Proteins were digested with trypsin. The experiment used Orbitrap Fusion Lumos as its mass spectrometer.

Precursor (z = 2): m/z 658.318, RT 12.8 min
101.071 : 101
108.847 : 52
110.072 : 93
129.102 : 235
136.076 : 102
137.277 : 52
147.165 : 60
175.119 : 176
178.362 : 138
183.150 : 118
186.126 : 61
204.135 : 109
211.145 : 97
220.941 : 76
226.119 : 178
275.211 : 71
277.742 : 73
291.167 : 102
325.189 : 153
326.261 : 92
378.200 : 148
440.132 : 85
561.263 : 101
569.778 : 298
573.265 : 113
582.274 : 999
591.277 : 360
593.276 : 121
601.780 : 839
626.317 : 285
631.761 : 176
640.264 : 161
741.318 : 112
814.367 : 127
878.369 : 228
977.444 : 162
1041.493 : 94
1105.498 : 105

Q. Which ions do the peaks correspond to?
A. {"204.135": "y2 +GK", "291.167": "y3 +S", "378.200": "y4 +S", "640.264": "y6 +M(+15.99)D", "741.318": "y7 +T", "878.369": "y8 +H", "977.444": "y9 +V", "1105.498": "y10 +Q", "601.780": "y11²⁺ +P", "211.145": "b2 +IP", "129.102": "y1-H2O", "186.126": "y2-H2O", "814.367": "y8-CH4SO", "569.778": "y11-CH4SO²⁺", "183.150": "a2", "325.189": "internal PQV", "101.071": "immonium Q", "110.072": "immonium H"}

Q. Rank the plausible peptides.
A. IPQVHTM(+15.99)DSSGK [0.99]